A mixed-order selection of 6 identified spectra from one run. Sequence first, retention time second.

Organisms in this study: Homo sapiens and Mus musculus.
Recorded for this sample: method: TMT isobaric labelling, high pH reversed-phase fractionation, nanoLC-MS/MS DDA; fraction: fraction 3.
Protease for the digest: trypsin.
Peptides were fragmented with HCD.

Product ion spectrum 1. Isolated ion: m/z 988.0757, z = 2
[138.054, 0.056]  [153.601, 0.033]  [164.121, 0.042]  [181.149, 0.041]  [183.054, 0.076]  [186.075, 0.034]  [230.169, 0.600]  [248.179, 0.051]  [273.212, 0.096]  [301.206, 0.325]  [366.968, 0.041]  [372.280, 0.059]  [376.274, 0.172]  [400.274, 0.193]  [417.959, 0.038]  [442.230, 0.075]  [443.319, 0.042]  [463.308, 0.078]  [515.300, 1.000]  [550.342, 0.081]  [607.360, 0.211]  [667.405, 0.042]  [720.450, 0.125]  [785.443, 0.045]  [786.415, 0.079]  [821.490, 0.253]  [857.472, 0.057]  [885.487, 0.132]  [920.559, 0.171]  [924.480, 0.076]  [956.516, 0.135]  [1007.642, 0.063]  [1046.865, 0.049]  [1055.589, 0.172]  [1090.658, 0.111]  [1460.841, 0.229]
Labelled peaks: 376.274 (y(1) +K(tmt)), 463.308 (y(2) +S), 550.342 (y(3) +S), 607.360 (y(4) +G), 720.450 (y(5) +L), 821.490 (y(6) +T), 920.559 (y(7) +V), 1090.658 (y(9) +AV), 1460.841 (y(13)), 301.206 (b(1) +(tmt)-A), 400.274 (b(2) +V), 515.300 (b(3) +D), 786.415 (b(6) +PSS), 885.487 (b(7) +V), 956.516 (b(8) +A), 1055.589 (b(9) +V), 273.212 (a(1)), 372.280 (a(2)), 442.230 (internal-PSSVA), 230.169 (intact tag)
Match: (tmt)-AVDPSSVAVVTLGSSK(tmt)
Confidence: very strong
Recorded at 69.4 min

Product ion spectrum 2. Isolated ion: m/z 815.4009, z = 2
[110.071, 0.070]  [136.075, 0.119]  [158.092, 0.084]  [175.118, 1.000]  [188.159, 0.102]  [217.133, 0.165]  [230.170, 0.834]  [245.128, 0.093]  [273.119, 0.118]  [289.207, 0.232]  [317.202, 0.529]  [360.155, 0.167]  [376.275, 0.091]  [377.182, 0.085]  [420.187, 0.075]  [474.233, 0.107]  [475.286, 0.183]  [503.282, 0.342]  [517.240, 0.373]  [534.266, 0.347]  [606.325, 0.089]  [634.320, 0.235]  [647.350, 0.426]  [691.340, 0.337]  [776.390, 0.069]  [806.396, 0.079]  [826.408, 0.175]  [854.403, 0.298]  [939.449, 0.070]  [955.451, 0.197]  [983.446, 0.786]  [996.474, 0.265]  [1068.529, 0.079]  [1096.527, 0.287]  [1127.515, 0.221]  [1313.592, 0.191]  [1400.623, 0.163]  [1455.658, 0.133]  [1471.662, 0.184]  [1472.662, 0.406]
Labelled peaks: 175.118 (y(1) +R), 534.266 (y(4) +PFD), 647.350 (y(5) +L), 776.390 (y(6) +E), 939.449 (y(7) +Y), 996.474 (y(8) +G), 1127.515 (y(9) +M), 1313.592 (y(10) +W), 317.202 (b(1) +(tmt)-S), 503.282 (b(2) +W), 634.320 (b(3) +M), 691.340 (b(4) +G), 854.403 (b(5) +Y), 983.446 (b(6) +E), 1096.527 (b(7) +L), 158.092 (y(1)-NH3), 273.119 (y(2)-NH3), 420.187 (y(3)-NH3), 517.240 (y(4)-NH3), 289.207 (a(1)), 475.286 (a(2)), 606.325 (a(3)), 826.408 (a(5)), 955.451 (a(6)), 1068.529 (a(7)), 806.396 (precursor-H2O^2), 217.133 (internal-PF-CO), 245.128 (internal-PF), 360.155 (internal-PFD), 136.075 (Imm-Y), 230.170 (intact tag)
Match: (tmt)-SWMGYELPFDR
Confidence: very strong
Recorded at 85.6 min

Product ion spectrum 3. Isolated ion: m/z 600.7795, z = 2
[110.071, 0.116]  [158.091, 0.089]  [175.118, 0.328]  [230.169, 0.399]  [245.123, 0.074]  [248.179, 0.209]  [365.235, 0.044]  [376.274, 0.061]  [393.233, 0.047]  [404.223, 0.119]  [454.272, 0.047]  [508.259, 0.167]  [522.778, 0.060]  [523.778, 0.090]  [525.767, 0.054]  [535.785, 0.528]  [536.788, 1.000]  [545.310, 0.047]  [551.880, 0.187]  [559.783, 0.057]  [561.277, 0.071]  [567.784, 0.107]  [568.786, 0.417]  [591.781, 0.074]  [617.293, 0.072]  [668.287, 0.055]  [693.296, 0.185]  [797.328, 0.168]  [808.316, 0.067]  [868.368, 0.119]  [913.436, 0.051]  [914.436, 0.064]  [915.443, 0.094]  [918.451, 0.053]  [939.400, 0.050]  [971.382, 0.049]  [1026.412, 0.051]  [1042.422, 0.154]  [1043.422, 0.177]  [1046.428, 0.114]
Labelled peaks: 175.118 (y(1) +R), 404.223 (y(4) +AAS), 693.296 (y(6) +C(cam)E), 808.316 (y(7) +D), 393.233 (b(1) +(tmt)-Y), 508.259 (b(2) +D), 668.287 (b(3) +C(cam)), 797.328 (b(4) +E), 868.368 (b(5) +A), 939.400 (b(6) +A), 158.091 (y(1)-NH3), 245.123 (y(2)-NH3), 365.235 (a(1)), 230.169 (intact tag)
Match: (tmt)-YDC(cam)EAASR
Confidence: very strong
Recorded at 18.8 min

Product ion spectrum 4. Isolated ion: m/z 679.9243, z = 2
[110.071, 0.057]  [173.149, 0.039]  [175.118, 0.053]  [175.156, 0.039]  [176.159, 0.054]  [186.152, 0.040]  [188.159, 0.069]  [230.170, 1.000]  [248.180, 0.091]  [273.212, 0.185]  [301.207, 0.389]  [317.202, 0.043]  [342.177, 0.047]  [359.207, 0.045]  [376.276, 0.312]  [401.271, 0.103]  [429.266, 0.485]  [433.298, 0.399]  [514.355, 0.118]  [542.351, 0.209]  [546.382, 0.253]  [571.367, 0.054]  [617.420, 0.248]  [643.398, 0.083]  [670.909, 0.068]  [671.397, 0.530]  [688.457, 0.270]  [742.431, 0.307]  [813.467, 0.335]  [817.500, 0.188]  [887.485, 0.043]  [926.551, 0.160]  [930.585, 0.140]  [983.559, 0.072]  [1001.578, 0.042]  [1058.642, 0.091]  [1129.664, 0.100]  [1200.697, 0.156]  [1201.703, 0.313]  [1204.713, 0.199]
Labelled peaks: 376.276 (y(1) +K(tmt)), 433.298 (y(2) +G), 546.382 (y(3) +L), 617.420 (y(4) +A), 688.457 (y(5) +A), 817.500 (y(6) +E), 930.585 (y(7) +L), 1058.642 (y(8) +Q), 301.207 (b(1) +(tmt)-A), 429.266 (b(2) +Q), 542.351 (b(3) +L), 671.397 (b(4) +E), 742.431 (b(5) +A), 813.467 (b(6) +A), 926.551 (b(7) +L), 273.212 (a(1)), 401.271 (a(2)), 514.355 (a(3)), 643.398 (a(4)), 230.170 (intact tag)
Match: (tmt)-AQLEAALGK(tmt)
Confidence: very strong
Recorded at 58.3 min

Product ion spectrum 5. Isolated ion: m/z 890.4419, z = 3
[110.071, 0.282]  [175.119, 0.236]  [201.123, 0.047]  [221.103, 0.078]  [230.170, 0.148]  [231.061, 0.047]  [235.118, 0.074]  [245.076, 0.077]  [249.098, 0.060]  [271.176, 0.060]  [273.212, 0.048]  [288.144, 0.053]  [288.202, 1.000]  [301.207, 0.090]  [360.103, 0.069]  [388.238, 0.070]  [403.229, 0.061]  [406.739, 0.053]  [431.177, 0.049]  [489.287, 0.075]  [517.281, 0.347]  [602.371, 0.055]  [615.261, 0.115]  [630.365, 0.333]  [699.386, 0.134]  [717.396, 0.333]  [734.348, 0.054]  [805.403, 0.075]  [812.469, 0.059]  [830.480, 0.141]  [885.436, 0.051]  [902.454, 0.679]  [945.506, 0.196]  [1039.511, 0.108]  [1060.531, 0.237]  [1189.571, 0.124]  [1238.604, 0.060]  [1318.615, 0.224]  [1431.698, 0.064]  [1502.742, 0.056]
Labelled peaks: 175.119 (y(1) +R), 288.202 (y(2) +I), 403.229 (y(3) +D), 805.403 (y(7)), 902.454 (y(8) +P), 1039.511 (y(9) +H), 1238.604 (y(11) +AQ), 301.207 (b(1) +(tmt)-A), 388.238 (b(2) +S), 517.281 (b(3) +E), 630.365 (b(4) +I), 717.396 (b(5) +S), 830.480 (b(6) +I), 945.506 (b(7) +D), 1060.531 (b(8) +D), 1189.571 (b(9) +E), 1318.615 (b(10) +E), 1431.698 (b(11) +L), 1502.742 (b(12) +A), 271.176 (y(2)-NH3), 885.436 (y(8)-NH3), 699.386 (b(5)-H2O), 812.469 (b(6)-H2O), 273.212 (a(1)), 489.287 (a(3)), 602.371 (a(4)), 201.123 (internal-IS), 231.061 (internal-DD), 235.118 (internal-HP), 245.076 (internal-DE), 360.103 (internal-DDE), 431.177 (internal-SIDD), 615.261 (internal-PATTED), 110.071 (Imm-H), 230.170 (intact tag)
Match: (tmt)-ASEISIDDEELAQHPATTEDIR
Confidence: very strong
Recorded at 55.1 min

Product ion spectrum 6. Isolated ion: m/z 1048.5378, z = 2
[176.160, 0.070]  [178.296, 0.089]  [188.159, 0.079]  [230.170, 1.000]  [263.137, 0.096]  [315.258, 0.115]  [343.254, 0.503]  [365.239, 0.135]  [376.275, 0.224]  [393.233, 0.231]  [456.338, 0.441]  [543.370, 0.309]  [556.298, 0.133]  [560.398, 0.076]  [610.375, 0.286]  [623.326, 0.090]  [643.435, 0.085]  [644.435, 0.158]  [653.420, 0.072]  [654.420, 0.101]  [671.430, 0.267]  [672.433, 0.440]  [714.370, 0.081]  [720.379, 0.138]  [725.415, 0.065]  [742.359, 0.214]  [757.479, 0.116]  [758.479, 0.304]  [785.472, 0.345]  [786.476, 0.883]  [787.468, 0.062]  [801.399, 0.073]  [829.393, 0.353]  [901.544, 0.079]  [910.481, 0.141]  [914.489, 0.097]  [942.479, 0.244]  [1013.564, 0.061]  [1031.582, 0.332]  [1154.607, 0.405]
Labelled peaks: 376.275 (y(1) +K(tmt)), 610.375 (y(3) +SF), 910.481 (y(6) +GQD), 1154.607 (y(8) +PF), 393.233 (b(1) +(tmt)-Y), 556.298 (b(2) +Y), 742.359 (b(4) +GE), 829.393 (b(5) +S), 942.479 (b(6) +L), 365.239 (a(1)), 714.370 (a(4)), 801.399 (a(5)), 230.170 (intact tag)
Match: (tmt)-YYGESLPFGQDSFK(tmt)
Confidence: very strong
Recorded at 79.6 min